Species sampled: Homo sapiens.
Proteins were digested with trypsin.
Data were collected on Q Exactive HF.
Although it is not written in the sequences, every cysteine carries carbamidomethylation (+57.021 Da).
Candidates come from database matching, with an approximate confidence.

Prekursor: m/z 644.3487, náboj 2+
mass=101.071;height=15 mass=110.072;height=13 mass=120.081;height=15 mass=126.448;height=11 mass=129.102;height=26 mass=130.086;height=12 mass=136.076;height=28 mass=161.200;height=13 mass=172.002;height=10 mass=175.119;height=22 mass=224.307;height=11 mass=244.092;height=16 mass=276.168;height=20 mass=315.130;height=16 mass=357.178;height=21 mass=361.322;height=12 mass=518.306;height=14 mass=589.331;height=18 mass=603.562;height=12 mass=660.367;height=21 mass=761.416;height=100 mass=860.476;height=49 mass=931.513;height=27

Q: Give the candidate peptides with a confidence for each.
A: IDQAVTAALETR
Conf.: 99%

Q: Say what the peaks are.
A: 175.119 y1; 276.168 y2; 589.331 y5; 660.367 y6; 761.416 y7; 860.476 y8; 931.513 y9; 357.178 b3; 244.092 internal-DQ; 315.130 internal-DQA; 101.071 Imm-Q

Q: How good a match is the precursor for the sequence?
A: Calculated m/z: 644.3488; error: -0.1 ppm.

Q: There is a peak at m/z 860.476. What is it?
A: m/z 860.476 is y8: the last 8 residues (VTAALETR), charge 1+.

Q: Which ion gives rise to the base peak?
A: It is y7 at m/z 761.416: the last 7 residues (TAALETR), charge 1+.

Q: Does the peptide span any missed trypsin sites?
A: No missed sites.